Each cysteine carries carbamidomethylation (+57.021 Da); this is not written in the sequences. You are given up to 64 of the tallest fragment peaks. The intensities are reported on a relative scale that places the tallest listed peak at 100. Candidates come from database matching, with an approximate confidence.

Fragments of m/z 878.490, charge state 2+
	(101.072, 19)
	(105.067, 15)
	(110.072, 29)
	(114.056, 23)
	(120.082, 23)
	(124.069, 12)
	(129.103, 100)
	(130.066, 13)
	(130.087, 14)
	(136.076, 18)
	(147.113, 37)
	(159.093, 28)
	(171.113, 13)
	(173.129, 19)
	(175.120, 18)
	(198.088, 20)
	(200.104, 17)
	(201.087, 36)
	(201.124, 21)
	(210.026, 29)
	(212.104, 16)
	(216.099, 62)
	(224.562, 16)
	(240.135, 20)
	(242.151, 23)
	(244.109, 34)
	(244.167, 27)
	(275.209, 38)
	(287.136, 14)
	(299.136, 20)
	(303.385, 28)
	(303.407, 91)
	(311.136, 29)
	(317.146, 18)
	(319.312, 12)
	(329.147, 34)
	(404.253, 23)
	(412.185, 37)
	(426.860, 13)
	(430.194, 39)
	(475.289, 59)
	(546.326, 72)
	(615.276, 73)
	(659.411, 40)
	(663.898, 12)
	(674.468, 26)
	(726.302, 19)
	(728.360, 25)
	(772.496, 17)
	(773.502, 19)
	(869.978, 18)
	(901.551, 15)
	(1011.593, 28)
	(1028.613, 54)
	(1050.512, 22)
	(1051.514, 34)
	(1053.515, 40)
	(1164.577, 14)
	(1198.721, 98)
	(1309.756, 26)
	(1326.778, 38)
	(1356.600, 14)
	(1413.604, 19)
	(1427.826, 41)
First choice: (+42.01)-ASQTQGIQQLLAAEKK, confident
Chemical formula: C75H130N22O26; Backbone bonds with an ion: 14 of 15; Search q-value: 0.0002; Protein's organism: Drosophila melanogaster; Order taken from the database: none
Peak annotations: 101.072 imm Q, 114.056 b(1), 129.103 y(1)-H2O, 130.087 y(1)-NH3, 147.113 y(1), 171.113 int(GI), 198.088 int(SQ-H2O), 201.087 b(2), 216.099 int(SQ), 242.151 int(IQ), 275.209 y(2), 287.136 int(TQG), 299.136 int(SQT-H2O), 311.136 b(3)-H2O, 317.146 int(SQT), 329.147 b(3), 404.253 y(3), 412.185 b(4)-H2O, 430.194 b(4), 475.289 y(4), 546.326 y(5), 615.276 b(6), 659.411 y(6), 663.898 y(12)(2+), 728.360 b(7), 772.496 y(7), 869.978 precursor-NH3(2+), 1011.593 y(9)-NH3, 1028.613 y(9), 1198.721 y(11), 1309.756 y(12)-NH3, 1326.778 y(12), 1427.826 y(13)

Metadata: Biological source: Drosophila melanogaster. The protein sample was treated with trypsin for digestion. The peptide ions were fragmented by HCD.